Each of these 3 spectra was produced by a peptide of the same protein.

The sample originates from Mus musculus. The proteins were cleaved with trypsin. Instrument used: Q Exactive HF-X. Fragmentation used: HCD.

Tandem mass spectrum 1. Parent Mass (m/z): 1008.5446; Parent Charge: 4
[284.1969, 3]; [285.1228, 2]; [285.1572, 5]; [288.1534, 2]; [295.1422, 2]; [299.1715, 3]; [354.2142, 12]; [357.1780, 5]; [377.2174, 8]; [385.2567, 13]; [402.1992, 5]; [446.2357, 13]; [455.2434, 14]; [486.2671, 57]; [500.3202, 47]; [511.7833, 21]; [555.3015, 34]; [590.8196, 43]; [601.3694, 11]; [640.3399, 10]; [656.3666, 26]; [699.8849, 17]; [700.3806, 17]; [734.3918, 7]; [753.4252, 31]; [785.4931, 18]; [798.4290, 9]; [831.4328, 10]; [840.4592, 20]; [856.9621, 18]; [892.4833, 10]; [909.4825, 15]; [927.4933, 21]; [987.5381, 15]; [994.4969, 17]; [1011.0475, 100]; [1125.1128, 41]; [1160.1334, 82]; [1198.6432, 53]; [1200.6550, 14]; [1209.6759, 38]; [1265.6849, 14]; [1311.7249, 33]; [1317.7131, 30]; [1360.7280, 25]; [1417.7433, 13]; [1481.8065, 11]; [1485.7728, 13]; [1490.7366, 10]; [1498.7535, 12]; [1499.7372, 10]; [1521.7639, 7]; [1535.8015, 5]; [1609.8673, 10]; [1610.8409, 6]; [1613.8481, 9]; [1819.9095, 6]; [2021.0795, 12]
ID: RLTDPGLSSLSALSSQVANLPNTVQHMLLSDALTPQKK, 99%
Marked peaks:
ion	m/z
internal VAN	285.1572
internal LSS	288.1534
internal QVA	299.1715
b3-NH3+	354.2142
b7++	377.2174
y3-H2O+	385.2567
internal SSQV	402.1992
b9-H2O++	455.2434
b4+	486.2671
y4+	500.3202
b10-H2O++	511.7833
b11-H2O++	555.3015
b12-H2O++	590.8196
y5+	601.3694
b6+	640.3399
b13++	656.3666
b14++	699.8849
b14++ iso1	700.3806
b15-H2O++	734.3918
b7+	753.4252
y7+	785.4931
b16-H2O++	798.4290
b8+	840.4592
b17++	856.9621
b18++	892.4833
b9-H2O+	909.4825
b9+	927.4933
y9+	987.5381
y18++	1011.0475
y21++	1160.1334
b12+	1198.6432
y22-H2O++	1200.6550
y22++	1209.6759
b13+	1311.7249
y25++	1360.7280
y13+	1481.8065
b15+	1485.7728
y14+	1609.8673
b16+	1613.8481
y18+	2021.0795

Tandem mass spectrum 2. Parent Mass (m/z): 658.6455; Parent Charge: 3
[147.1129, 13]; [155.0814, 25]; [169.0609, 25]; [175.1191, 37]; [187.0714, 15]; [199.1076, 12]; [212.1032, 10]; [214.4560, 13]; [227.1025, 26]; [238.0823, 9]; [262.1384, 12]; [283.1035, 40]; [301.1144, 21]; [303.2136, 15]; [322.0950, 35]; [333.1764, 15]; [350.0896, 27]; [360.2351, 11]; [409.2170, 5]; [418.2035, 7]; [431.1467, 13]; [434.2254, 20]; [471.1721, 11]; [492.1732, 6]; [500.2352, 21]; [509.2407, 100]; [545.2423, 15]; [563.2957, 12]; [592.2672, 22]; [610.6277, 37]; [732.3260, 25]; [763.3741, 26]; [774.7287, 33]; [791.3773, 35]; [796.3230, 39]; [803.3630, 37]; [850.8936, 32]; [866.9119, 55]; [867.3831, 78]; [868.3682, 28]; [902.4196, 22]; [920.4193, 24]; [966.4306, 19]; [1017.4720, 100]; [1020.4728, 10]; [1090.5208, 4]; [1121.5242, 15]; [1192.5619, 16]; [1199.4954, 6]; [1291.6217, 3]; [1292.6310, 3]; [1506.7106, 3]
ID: SGPPEGGTVATQEAEMEKR, 99%
Marked peaks:
ion	m/z
y1+	175.1191
y2+	303.2136
y4+	563.2957
y17+++	610.6277
y6+	763.3741
y16++	866.9119
y8+	1020.4728
y9+	1121.5242
y10+	1192.5619
y11+	1291.6217
y11+ iso1	1292.6310
y14+	1506.7106

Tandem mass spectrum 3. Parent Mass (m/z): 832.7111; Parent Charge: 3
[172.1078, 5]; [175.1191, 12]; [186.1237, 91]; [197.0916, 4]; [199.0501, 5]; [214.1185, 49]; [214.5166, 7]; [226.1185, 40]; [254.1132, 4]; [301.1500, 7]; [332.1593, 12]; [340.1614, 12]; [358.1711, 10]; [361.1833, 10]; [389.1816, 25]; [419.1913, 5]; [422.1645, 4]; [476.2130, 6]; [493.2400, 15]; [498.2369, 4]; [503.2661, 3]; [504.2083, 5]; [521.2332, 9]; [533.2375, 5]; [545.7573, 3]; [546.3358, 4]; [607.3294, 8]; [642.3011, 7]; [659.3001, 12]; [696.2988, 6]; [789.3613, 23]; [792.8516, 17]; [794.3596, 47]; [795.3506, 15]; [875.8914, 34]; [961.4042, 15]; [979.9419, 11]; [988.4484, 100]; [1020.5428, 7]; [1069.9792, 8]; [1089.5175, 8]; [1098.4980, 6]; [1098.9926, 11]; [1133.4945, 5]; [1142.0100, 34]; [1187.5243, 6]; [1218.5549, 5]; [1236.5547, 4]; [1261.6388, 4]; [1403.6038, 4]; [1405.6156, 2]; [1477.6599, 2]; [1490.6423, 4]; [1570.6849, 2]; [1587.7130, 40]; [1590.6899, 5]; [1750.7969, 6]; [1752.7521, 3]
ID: NVSGYPQYPSGQEKGDFGSHGER, 99%
Marked peaks:
ion	m/z
y1+	175.1191
a2+	186.1237
b2-NH3+	197.0916
b2+	214.1185
internal PQ	226.1185
b3+	301.1500
b4-H2O+	340.1614
b4+	358.1711
y3+	361.1833
internal YPQ	389.1816
internal QYPS	476.2130
a5+	493.2400
y4+	498.2369
b5-NH3+	504.2083
b5+	521.2332
y6+	642.3011
y7+	789.3613
y15++	794.3596
y16++	875.8914
y9+	961.4042
y18-NH3++	979.9419
y18++	988.4484
y19++	1069.9792
y10+	1089.5175
y20++	1098.4980
y20++ iso1	1098.9926
b11-NH3+	1133.4945
y21++	1142.0100
y11+	1218.5549
y13+	1403.6038
y14+	1490.6423
y15-NH3+	1570.6849
y15+	1587.7130
y16+	1750.7969

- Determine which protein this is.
  Transcription factor 20 (Tcf20, Q9EPQ8).